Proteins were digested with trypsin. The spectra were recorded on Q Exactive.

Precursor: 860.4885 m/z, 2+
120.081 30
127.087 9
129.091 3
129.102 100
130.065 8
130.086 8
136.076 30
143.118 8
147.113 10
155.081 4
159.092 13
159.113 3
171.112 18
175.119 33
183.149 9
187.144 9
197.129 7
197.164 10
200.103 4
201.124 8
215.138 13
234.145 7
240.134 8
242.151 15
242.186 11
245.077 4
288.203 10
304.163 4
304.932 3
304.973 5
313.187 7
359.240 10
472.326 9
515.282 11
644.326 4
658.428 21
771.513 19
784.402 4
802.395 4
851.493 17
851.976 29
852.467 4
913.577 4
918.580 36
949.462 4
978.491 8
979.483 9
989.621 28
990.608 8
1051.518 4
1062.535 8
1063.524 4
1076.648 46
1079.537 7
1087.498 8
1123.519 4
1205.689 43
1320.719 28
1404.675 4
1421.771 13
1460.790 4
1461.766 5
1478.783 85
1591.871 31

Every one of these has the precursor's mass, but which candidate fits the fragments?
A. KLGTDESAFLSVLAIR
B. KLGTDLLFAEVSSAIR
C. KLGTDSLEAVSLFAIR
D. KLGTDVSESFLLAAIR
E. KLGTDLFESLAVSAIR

A, that is, KLGTDESAFLSVLAIR. The matched b and y ions number 19 for A, 10 for B, 10 for C, 10 for D and 10 for E.

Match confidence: 99%
Peak identities:
* 175.119 = y1
* 288.203 = y2
* 359.240 = y3
* 472.326 = y4
* 658.428 = y6
* 771.513 = y7
* 918.580 = y8
* 989.621 = y9
* 1076.648 = y10
* 1205.689 = y11
* 1320.719 = y12
* 1421.771 = y13
* 1478.783 = y14
* 1591.871 = y15
* 242.186 = b2
* 515.282 = b5
* 644.326 = b6
* 802.395 = b8
* 949.462 = b9
* 1461.766 = y14-NH3
* 851.976 = prec-NH3 2+
* 143.118 = int LG-CO
* 171.112 = int LG
* 201.124 = int LS
* 245.077 = int DE
* 120.081 = imm F